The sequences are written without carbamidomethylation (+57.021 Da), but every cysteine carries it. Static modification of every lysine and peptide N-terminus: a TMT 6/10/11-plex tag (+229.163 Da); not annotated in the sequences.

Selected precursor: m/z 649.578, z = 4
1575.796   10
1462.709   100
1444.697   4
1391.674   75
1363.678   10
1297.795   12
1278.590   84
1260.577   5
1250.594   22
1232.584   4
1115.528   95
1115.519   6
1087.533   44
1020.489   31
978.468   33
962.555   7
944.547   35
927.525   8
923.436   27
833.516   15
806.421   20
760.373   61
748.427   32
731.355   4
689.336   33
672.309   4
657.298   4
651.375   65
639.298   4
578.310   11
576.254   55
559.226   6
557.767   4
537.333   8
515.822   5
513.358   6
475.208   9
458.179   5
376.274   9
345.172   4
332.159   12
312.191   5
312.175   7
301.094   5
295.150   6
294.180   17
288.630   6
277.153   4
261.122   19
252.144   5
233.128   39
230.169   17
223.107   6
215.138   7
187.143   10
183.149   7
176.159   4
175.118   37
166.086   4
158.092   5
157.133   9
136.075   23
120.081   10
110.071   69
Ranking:
  SFNIDGDHYLAIPYAITM[Dioxidation]HR - fairly high, 90%
Molecular formula: C114[13C]4H176N29[15N]O34S; Calculated monoisotopic mass: 2594.2790 Da; Intensity explained: 78%; Order not fixed by the main ion series: S1-N3, I4-D5, G6-D7
Ion assignments:
H immonium: 110.071
F immonium: 120.081
Y immonium: 136.075
y1-NH3: 158.092
y1: 175.118
IT-CO internal: 187.143
IT internal: 215.138
intact tag: 230.169
PY-CO internal: 233.128
PY internal: 261.122
YL internal: 277.153
y4^2+: 288.630
y2-NH3: 295.150
M[Dioxidation]H internal: 301.094
y2: 312.175
PYA internal: 332.159
y5^2+: 345.172
y3-NH3: 458.179
y3: 475.208
y4-NH3: 559.226
y4: 576.254
b3: 578.310
y5-NH3: 672.309
y5: 689.336
y6: 760.373
b5: 806.421
y7: 923.436
b7: 978.468
y8: 1020.489
a8: 1087.533
b8: 1115.528
a9: 1250.594
b9-H2O: 1260.577
b9: 1278.590
a10: 1363.678
b10: 1391.674
b11-H2O: 1444.697
b11: 1462.709
b12: 1575.796

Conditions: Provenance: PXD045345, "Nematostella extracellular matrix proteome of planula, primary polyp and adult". Sample organism: Nematostella vectensis. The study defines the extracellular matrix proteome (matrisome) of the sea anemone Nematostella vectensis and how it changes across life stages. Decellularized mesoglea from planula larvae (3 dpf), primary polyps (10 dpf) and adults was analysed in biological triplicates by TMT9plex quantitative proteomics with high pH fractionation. Sample conditions: material: decellularized mesoglea (extracellular matrix). The digest was prepared with trypsin. Spectra from Q Exactive.